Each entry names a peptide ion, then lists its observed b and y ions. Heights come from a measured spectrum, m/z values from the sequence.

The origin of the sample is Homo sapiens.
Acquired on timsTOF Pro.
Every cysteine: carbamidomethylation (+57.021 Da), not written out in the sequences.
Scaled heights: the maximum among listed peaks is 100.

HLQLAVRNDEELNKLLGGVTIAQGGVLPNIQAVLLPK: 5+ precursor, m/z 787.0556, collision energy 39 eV
251.150|42 [b2]; 466.775|62 [b8^2+]; 470.334|58 [y4]; 492.293|32 [b4]; 524.288|51 [b9^2+]; 546.842|40 [y10^2+]; 569.402|5 [y5]; 588.810|41 [b10^2+]; 603.384|100 [y11^2+]; 640.439|32 [y6];
653.331|78 [b11^2+]; 709.873|35 [b12^2+]; 766.894|44 [b13^2+]; 768.498|12 [y7]; 818.500|38 [b7]; 881.582|33 [y8]; 887.484|31 [b15^2+]; 972.537|50 [b17^2+]; 995.625|34 [y9]; 1001.047|36 [b18^2+];
1047.569|20 [b9]; 1092.678|42 [y10]; 1101.105|32 [b20^2+]; 1136.194|25 [y23^2+]; 1157.647|25 [b21^2+]; 1193.166|50 [b22^2+]; 1205.762|17 [y11]; 1314.217|31 [b25^2+]; 1418.739|22 [b12]

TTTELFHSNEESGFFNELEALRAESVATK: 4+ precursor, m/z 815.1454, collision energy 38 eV
418.266|70 [y4]; 433.193|100 [b4]; 546.277|59 [b5]; 644.367|85 [y12^2+]; 645.286|70 [b11^2+]; 708.888|77 [y13^2+]; 765.910|54 [y14^2+]; 830.404|40 [b7]; 839.444|50 [y15^2+]; 912.978|57 [y16^2+];
985.005|61 [y18^2+]; 1031.479|54 [b9]; 1160.522|33 [b10]; 1214.585|77 [y22^2+]

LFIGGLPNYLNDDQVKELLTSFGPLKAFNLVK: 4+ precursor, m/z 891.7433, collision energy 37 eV
261.160|21 [b2]; 374.244|96 [b3]; 431.265|42 [b4]; 488.287|79 [b5]; 601.371|63 [b6]; 660.887|88 [y12^2+]; 819.509|50 [y7]; 958.991|100 [b17^2+]; 1002.598|62 [y18^2+]; 1086.667|16 [y10];
1088.614|23 [b10]; 1238.676|47 [y22^2+]

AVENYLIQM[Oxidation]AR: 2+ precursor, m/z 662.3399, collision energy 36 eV
300.155|87 [b3]; 393.191|75 [y3]; 414.198|87 [b4]; 521.250|83 [y4]; 577.262|100 [b5]; 634.334|64 [y5]; 747.418|66 [y6]; 910.482|38 [y7]; 1024.524|72 [y8]; 1153.567|24 [y9]

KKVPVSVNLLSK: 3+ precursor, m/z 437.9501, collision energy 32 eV
347.229|35 [y3]; 356.266|77 [b3]; 453.318|100 [b4]; 574.356|89 [y5]; 639.419|90 [b6]; 738.487|40 [b7]; 760.456|62 [y7]